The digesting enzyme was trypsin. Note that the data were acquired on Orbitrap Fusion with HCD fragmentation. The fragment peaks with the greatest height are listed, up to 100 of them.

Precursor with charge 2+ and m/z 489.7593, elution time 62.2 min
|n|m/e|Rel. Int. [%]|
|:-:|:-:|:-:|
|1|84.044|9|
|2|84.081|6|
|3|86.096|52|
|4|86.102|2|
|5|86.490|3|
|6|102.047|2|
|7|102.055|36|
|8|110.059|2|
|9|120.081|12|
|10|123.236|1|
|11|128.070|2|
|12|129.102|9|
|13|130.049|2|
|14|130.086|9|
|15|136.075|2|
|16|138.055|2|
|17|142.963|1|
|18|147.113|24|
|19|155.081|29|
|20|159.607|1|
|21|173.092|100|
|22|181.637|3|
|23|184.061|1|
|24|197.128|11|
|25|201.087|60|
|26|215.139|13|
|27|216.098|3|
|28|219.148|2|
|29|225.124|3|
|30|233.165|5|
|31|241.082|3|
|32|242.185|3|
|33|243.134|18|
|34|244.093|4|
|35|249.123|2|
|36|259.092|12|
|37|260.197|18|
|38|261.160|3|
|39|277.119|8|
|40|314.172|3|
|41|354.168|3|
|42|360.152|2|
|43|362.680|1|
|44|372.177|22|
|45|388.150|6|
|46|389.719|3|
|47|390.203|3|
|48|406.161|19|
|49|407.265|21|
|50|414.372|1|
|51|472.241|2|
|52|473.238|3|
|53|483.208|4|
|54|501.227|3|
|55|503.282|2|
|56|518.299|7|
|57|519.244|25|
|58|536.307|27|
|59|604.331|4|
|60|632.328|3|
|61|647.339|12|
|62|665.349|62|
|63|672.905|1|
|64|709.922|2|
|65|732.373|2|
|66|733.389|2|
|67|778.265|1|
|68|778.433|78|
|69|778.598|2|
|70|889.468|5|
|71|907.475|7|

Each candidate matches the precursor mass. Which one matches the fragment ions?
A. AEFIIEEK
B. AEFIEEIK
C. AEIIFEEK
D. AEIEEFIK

D
Looking at matched b and y ions, we get 5 for A, 6 for B, 7 for C and 10 for D.

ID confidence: 99%
Peak annotations: immonium E-H2O (84.044) | immonium K-NH3 (84.081) | immonium L/I (86.096) | immonium E (102.055) | immonium F (120.081) | y1-H2O+ (129.102) | y1-NH3+ (130.086) | y1+ (147.113) | a2+ (173.092) | b2+ (201.087) | internal EI-CO (215.139) | internal EI-H2O (225.124) | internal FI-CO (233.165) | internal EE-H2O (241.082) | y2-H2O+ (242.185) | internal EI (243.134) | internal EF-CO (249.123) | internal EE (259.092) | y2+ (260.197) | internal FI (261.160) | internal EF (277.119) | b3+ (314.172) | internal EIE-H2O (354.168) | internal EIE (372.177) | internal EEF-H2O (388.150) | y6++ (389.719) | internal EFI (390.203) | internal EEF (406.161) | y3+ (407.265) | y4-H2O+ (518.299) | internal IEEF (519.244) | y4+ (536.307) | y5-H2O+ (647.339) | y5+ (665.349) | y6+ (778.433) | y7-H2O+ (889.468) | y7+ (907.475)